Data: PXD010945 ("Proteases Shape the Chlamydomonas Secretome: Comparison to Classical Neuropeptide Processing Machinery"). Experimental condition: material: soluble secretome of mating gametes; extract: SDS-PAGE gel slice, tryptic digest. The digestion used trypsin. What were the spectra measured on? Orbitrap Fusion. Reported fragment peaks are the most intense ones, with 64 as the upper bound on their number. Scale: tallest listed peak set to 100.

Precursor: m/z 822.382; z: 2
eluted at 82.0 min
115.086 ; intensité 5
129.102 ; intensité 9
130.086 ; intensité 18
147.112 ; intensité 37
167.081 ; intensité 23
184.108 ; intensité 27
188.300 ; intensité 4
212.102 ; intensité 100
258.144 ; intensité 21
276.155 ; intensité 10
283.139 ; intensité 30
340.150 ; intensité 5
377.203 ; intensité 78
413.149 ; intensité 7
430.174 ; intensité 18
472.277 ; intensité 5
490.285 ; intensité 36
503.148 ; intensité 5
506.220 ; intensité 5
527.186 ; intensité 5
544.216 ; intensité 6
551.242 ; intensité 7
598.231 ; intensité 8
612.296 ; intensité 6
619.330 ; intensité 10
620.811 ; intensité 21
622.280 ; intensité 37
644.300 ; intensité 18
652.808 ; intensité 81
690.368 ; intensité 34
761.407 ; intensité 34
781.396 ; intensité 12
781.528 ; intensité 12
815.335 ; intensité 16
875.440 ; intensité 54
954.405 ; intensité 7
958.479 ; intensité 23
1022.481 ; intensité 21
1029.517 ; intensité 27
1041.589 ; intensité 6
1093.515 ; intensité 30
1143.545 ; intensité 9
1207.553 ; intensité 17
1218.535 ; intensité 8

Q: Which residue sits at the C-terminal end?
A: Lysine [K].

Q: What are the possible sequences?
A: (-17.03)-QDLPNAM(+15.99)NAAEITEK
Assignment confidence: 0.99
Runners-up: none close

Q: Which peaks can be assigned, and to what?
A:
147.11: y1
276.16: y2
377.20: y3
490.29: y4
619.33: y5
690.37: y6
761.41: y7
875.44: y8
1022.48: y9
1093.52: y10
1207.55: y11
652.81: y12++
340.15: b3
551.24: b5
622.28: b6
954.41: b9
129.10: y1-H2O
130.09: y1-NH3
258.14: y2-H2O
472.28: y4-H2O
958.48: y9-CH4SO
1029.52: y10-CH4SO
620.81: y12-CH4SO++
644.30: y12-NH3++
184.11: int. PN-CO
212.10: int. PN
283.14: int. PNA
430.17: int. PNAM(+15.99)
544.22: int. PNAM(+15.99)N

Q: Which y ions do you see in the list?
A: y1, y2, y3, y4, y5, y6, y7, y8, y9, y10, y11 and y12.